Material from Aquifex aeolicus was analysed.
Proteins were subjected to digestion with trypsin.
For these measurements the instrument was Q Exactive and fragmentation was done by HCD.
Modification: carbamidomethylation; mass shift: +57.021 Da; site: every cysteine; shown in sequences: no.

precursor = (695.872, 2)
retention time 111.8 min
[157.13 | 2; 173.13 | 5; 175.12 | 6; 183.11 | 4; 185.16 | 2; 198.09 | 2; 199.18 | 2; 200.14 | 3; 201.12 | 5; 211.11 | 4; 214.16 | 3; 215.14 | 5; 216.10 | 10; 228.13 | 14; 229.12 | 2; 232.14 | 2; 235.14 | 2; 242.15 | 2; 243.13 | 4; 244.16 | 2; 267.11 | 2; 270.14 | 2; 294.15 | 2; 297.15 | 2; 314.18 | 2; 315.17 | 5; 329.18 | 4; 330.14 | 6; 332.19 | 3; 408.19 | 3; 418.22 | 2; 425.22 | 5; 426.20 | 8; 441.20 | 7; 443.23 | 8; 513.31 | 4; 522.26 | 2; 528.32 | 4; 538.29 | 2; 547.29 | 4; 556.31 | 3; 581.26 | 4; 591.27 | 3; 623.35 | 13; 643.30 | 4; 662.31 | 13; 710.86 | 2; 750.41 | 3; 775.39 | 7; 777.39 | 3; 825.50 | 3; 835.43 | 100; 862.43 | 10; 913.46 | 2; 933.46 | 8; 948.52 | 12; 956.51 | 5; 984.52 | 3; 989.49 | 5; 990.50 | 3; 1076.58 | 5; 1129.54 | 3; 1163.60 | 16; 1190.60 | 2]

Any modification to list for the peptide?
None.

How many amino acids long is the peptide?
12 residues.

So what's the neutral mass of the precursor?
Taking the proton mass 1.00728 off the m/z and then multiplying by 2 gives 1389.729 Da.

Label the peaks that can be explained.
173.13,int(LS-CO)
175.12,y1
183.11,int(LS-H2O)
198.09,int(SQ-H2O)
200.14,a2
201.12,int(LS)
211.11,b2-NH3
214.16,int(QI-CO)
215.14,int(TL)
216.10,int(SQ)
228.13,b2
242.15,int(QI)
297.15,b3-H2O
315.17,b3
329.18,int(SQI)
330.14,int(NSQ)
418.22,y7^2
425.22,b4-H2O
426.20,b4-NH3
443.23,b4
528.32,a5
538.29,b5-H2O
556.31,b5
623.35,y5
835.43,y7
948.52,y8
1076.58,y9
1163.60,y10

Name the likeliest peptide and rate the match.
LNSQIPDFTLSR
ID confidence: 0.99

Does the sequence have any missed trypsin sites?
Count: 0.